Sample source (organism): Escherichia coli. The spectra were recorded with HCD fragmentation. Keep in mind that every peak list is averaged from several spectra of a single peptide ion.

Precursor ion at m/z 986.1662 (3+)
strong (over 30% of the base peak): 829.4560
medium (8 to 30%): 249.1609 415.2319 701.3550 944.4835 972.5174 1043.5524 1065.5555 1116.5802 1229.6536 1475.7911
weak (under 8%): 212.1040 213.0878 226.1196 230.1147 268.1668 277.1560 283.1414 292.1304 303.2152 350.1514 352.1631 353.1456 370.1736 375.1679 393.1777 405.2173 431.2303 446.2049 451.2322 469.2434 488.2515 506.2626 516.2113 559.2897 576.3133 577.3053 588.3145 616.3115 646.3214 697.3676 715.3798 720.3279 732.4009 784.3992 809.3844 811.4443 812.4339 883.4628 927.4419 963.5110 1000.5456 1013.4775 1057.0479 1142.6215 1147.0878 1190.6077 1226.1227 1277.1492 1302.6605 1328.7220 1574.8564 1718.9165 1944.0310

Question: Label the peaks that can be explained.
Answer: 303.2152 [y2 +RK]; 576.3133 [y5 +GTD]; 732.4009 [y7 +GV]; 829.4560 [y8 +P]; 415.2319 [y8++]; 944.4835 [y9 +D]; 1043.5524 [y10 +V]; 1142.6215 [y11 +V]; 1229.6536 [y12 +S]; 1328.7220 [y13 +V]; 1475.7911 [y14 +F]; 1574.8564 [y15 +V]; 1718.9165 [y17 +GS]; 1944.0310 [y19 +PQ]; 972.5174 [y19++]; 1065.5555 [y20++ +W]; 1147.0878 [y21++ +Y]; 1190.6077 [y22++ +S]; 1226.1227 [y23++ +A]; 277.1560 [b2 +LY]; 405.2173 [b3 +Q]; 506.2626 [b4 +T]; 577.3053 [b5 +A]; 1013.4775 [b8 +SYW]; 715.3798 [y7-NH3]; 811.4443 [y8-H2O]; 812.4339 [y8-NH3]; 963.5110 [y19-H2O++]; 1057.0479 [y20-NH3++]; 488.2515 [b4-H2O]; 559.2897 [b5-H2O]; 646.3214 [b6-H2O]; 809.3844 [b7-H2O]; 249.1609 [a2]; 212.1040 [int QT-H2O]; 213.0878 [int DP]; 226.1196 [int PQ]; 230.1147 [int QT]; 283.1414 [int PQG]; 292.1304 [int YQ]; 350.1514 [int YW]; 370.1736 [int PQGS]; 375.1679 [int YQT-H2O]; 393.1777 [int YQT]; 469.2434 [int PQGSV]; 616.3115 [int PQGSVF]

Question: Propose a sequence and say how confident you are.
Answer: LYQTASYWPQGSVFVSVVDPGVGTDRK (confident, 99%)

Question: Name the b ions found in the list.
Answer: b2, b3, b4, b5 and b8.

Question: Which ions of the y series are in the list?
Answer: y2, y5, y7, y8, y9, y10, y11, y12, y13, y14, y15, y17, y19, y20, y21, y22 and y23.